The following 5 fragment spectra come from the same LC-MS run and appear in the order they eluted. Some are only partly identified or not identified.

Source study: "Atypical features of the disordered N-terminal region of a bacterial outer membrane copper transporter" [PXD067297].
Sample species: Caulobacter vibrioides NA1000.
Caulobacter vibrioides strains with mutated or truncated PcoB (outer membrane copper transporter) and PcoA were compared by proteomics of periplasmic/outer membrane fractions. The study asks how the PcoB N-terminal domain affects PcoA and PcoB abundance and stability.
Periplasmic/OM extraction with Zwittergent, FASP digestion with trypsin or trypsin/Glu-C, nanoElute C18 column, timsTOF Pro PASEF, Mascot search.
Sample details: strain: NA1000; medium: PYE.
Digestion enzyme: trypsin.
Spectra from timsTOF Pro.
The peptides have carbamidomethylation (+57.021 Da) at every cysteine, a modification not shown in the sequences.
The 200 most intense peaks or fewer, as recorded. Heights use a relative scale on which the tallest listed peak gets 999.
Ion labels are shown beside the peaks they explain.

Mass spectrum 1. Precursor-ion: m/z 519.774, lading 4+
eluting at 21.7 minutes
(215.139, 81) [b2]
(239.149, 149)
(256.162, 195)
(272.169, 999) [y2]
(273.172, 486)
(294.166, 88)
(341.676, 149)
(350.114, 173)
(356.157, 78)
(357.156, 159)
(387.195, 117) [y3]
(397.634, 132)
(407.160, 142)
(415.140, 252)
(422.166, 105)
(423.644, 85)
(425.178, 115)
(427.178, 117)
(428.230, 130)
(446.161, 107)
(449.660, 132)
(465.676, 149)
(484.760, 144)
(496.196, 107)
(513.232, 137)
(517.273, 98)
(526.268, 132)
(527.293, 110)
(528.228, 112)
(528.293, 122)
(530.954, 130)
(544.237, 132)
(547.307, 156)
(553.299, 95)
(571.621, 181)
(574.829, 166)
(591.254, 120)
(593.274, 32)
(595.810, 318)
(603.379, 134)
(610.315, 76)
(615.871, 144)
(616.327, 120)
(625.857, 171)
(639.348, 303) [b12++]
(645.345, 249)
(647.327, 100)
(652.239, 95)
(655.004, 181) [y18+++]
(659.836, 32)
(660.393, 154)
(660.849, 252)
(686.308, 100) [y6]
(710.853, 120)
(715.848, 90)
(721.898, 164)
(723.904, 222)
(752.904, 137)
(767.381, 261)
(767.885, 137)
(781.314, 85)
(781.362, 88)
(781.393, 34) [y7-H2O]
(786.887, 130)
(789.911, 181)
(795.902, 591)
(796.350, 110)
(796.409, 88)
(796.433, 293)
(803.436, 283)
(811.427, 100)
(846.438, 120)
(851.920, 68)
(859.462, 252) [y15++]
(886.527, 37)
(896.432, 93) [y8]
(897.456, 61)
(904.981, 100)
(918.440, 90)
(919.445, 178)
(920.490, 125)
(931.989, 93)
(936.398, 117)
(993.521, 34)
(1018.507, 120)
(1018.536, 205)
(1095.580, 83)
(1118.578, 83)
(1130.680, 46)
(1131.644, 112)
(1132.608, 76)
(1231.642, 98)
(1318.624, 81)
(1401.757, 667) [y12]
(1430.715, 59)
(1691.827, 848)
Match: LTGSQSTIVHRPLPSDDPR
ID confidence: 99%
Other candidates: none
Calculated mass: 2075.0760 Da
Order not shown by the fragments: G3-S4, Q5-T7, I8-R11, P14-D16, P18-R19

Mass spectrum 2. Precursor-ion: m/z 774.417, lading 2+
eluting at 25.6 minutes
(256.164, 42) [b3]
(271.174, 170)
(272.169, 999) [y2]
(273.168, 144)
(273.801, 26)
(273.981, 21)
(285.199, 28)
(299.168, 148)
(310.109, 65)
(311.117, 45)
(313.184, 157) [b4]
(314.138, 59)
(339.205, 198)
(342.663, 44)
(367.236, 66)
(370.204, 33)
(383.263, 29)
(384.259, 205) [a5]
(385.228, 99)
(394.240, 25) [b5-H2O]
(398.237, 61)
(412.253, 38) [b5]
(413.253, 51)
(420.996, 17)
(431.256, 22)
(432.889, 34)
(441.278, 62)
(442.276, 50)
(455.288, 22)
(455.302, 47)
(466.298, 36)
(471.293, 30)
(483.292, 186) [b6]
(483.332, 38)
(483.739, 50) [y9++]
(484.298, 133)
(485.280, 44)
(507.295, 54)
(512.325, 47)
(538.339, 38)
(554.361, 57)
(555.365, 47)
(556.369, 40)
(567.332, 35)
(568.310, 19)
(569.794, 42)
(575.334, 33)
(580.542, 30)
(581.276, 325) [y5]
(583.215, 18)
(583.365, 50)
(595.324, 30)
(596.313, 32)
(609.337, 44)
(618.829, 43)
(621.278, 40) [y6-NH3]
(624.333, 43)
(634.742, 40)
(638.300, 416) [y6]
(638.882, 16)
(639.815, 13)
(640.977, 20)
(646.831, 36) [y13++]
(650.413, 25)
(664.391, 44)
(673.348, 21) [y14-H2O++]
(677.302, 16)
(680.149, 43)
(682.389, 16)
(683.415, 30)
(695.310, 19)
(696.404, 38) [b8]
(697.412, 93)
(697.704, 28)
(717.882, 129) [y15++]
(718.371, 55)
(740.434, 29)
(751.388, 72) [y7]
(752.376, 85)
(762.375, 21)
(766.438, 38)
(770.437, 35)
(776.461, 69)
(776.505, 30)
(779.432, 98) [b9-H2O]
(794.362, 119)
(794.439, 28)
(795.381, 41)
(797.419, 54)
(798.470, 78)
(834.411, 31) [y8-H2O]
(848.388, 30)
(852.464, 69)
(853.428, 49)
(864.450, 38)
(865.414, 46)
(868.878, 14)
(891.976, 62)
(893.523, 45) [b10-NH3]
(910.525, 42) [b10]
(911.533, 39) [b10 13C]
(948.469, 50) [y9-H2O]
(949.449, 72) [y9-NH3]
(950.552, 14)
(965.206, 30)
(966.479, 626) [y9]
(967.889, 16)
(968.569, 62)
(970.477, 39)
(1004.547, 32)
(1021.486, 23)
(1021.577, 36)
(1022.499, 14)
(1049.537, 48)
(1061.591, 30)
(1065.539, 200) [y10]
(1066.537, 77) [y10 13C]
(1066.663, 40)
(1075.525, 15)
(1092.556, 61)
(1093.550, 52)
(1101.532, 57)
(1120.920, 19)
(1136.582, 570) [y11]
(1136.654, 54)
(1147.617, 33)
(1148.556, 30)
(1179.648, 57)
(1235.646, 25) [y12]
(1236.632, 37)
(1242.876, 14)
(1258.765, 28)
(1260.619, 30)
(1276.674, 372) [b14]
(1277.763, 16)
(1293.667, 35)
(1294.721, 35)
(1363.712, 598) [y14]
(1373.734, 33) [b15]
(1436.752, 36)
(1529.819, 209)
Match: LAAGVAVNTLGHGDPR
ID confidence: 99%
Other candidates: none
Calculated mass: 1546.8216 Da
Order not shown by the fragments: H12-D14

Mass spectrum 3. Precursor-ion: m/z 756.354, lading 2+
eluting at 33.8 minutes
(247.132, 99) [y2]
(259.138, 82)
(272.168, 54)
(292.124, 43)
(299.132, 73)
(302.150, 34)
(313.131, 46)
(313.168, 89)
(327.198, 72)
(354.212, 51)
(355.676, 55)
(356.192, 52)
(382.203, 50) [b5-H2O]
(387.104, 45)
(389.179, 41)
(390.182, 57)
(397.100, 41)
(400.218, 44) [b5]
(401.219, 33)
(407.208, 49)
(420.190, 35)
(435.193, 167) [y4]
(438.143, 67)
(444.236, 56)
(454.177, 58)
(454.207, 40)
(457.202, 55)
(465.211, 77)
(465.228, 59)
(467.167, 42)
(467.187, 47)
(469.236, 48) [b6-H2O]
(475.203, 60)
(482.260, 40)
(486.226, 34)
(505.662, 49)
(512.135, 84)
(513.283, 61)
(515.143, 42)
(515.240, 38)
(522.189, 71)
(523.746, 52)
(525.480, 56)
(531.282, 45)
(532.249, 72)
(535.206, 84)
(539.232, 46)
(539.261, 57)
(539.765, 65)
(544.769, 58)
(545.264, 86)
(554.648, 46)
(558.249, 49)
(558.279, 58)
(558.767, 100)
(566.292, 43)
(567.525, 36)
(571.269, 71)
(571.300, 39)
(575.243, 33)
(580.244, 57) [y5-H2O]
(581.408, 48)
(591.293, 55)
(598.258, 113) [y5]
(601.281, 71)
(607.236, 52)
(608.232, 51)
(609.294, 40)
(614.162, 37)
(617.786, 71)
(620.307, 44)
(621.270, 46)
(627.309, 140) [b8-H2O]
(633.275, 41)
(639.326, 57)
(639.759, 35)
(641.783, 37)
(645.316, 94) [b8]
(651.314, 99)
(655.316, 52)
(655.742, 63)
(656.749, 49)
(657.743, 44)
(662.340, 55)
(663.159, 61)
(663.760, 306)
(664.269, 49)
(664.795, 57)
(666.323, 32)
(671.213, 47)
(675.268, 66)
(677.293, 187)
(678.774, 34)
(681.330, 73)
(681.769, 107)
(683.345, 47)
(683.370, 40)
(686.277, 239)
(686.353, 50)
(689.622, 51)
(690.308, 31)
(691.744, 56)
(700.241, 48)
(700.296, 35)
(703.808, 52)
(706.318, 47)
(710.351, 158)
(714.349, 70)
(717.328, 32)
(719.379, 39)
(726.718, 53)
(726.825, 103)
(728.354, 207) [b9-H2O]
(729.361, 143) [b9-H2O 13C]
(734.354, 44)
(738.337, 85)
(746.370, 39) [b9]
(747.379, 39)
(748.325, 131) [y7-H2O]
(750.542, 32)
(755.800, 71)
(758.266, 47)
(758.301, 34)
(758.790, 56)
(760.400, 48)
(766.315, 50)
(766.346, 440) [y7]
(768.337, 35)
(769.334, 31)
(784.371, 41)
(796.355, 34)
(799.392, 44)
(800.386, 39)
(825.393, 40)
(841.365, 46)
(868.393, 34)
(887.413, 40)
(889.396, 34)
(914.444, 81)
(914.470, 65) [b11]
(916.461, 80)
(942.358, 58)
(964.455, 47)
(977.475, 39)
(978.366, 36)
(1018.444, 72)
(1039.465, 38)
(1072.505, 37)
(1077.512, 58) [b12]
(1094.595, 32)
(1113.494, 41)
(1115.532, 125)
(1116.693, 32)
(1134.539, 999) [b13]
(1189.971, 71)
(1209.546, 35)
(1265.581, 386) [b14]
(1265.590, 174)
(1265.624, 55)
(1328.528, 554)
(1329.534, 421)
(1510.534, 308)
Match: IGGTASGTTPAYGMID
ID confidence: 90%
Other candidates: none
Calculated mass: 1510.6974 Da
Order not shown by the fragments: I1-A5, S6-T8, P10-A11, I15-D16

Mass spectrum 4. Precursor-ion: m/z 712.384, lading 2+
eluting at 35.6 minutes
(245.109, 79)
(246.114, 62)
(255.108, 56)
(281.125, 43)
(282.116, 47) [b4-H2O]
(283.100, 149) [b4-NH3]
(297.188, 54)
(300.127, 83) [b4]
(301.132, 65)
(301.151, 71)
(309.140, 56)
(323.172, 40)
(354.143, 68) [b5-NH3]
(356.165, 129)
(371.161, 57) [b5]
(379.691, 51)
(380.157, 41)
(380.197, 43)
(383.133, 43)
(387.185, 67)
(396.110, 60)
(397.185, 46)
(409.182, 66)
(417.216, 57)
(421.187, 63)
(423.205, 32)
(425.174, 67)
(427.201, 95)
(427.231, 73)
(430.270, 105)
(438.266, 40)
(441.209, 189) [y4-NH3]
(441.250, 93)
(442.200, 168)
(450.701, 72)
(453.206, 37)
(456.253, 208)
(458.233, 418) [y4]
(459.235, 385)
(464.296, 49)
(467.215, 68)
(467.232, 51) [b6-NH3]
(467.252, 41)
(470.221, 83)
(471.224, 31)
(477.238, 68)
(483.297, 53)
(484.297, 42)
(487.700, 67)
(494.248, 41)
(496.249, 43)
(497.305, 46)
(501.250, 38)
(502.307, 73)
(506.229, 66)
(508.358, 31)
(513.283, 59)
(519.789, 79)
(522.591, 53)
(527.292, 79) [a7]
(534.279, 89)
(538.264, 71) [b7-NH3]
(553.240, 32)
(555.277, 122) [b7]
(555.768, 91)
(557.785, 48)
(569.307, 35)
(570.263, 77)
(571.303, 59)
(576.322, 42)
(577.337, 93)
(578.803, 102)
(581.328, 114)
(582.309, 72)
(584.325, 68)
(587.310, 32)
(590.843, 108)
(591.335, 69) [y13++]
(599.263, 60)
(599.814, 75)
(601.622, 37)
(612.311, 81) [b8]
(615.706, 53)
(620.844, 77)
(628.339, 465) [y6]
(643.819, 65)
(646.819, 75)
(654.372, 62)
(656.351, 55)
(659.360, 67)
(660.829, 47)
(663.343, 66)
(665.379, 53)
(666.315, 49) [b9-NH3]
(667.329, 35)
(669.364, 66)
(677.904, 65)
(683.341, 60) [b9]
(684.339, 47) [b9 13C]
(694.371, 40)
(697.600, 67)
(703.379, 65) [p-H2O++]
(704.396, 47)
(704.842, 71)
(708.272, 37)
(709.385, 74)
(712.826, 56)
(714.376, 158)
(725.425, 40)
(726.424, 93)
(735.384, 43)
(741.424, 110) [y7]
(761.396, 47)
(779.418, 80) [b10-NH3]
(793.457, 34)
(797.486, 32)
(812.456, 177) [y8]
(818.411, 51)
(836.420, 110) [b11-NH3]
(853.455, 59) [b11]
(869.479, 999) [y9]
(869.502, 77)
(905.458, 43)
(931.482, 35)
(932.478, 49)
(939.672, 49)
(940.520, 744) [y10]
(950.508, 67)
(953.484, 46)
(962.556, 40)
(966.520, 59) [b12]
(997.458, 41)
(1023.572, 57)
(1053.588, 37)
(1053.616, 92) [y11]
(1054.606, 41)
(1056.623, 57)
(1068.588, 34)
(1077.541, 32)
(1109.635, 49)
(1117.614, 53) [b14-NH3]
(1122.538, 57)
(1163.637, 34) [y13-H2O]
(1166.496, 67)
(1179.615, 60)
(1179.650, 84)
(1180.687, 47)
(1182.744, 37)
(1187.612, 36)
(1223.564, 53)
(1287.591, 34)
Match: ANGGAIAGALGLPADR
ID confidence: 99%
Other candidates: none
Calculated mass: 1422.7579 Da
Order not shown by the fragments: A1-G3, P13-R16

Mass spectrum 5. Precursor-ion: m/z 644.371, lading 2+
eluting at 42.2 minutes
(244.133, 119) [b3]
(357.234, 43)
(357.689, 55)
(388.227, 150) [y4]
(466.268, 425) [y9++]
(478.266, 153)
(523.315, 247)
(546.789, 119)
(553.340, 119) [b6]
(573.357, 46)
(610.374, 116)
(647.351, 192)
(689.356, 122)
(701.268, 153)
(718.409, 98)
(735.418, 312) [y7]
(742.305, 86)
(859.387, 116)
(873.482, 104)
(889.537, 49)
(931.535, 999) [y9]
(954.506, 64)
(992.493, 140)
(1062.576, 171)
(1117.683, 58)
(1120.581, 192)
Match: ATALPVYALGGVR
ID confidence: 70%
Other candidates: none